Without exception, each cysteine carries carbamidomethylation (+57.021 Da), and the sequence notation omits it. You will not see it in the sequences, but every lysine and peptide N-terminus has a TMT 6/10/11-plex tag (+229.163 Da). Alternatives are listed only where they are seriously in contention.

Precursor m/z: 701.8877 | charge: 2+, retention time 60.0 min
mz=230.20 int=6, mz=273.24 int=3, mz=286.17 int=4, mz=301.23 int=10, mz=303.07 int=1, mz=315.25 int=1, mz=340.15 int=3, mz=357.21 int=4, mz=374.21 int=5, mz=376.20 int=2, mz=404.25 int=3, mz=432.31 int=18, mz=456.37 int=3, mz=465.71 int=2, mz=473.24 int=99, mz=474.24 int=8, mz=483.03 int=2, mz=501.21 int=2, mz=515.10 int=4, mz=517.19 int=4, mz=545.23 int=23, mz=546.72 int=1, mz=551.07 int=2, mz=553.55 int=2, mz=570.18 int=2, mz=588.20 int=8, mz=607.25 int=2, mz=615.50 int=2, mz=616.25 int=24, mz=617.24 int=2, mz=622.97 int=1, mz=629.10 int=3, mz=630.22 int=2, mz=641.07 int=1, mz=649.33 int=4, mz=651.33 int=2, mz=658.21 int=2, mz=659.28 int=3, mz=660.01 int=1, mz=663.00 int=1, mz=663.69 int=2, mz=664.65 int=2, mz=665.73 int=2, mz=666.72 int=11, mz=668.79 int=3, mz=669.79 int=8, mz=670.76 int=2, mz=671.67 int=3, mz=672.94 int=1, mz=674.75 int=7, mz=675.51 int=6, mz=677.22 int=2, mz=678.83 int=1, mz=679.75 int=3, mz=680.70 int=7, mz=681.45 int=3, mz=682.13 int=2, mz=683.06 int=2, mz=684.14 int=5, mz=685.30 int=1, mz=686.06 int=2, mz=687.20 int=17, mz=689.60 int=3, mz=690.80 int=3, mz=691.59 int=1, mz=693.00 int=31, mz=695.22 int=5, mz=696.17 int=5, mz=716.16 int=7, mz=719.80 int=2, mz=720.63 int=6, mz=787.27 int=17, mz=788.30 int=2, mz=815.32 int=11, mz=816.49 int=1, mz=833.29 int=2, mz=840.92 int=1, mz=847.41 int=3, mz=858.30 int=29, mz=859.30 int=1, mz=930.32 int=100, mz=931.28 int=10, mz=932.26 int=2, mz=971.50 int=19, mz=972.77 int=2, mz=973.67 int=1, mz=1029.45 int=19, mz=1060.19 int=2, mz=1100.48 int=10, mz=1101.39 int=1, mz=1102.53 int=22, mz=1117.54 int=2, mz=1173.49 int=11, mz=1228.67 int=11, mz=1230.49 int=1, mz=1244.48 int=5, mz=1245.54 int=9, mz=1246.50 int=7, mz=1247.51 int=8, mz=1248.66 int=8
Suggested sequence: AMLAAQDVAQR
Certainty: 0.99
Alternative assignments: n/a
Modifications: only the fixed ones
Elemental formula: C56[13C]4H104N17[15N]O18S
Calculated mass: 1401.7601 Da
Cleavages seen: 10 of 10
Protein: Small ribosomal subunit protein uS11 (Rps14, P62264)
Residues: 74-84
Species: Mus musculus
Observed mass: 1401.761 Da
Order not fixed by the main ion series: none
Ion assignments: 374.21 [y3] | 473.24 [y4] | 716.16 [y6] | 787.27 [y7] | 858.30 [y8] | 971.50 [y9] | 1102.53 [y10] | 301.23 [b1] | 432.31 [b2] | 545.23 [b3] | 616.25 [b4] | 687.20 [b5] | 815.32 [b6] | 930.32 [b7] | 1029.45 [b8] | 1100.48 [b9] | 1228.67 [b10] | 357.21 [y3-NH3] | 273.24 [a1] | 404.25 [a2] | 517.19 [a3] | 659.28 [a5] | 693.00 [prec-H2O 2+] | 474.24 [y4 iso1] | 617.24 [b4 iso1] | 788.30 [y7 iso1] | 816.49 [b6 iso1] | 859.30 [y8 iso1] | 931.28 [b7 iso1] | 1101.39 [b9 iso1]

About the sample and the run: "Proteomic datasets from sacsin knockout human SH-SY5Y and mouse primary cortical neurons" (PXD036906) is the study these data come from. Organism(s): Mus musculus. The peptides come from proteins digested with trypsin. Fragmentation = CID. Fragments were measured at unit resolution, so match them within 0.5 m/z.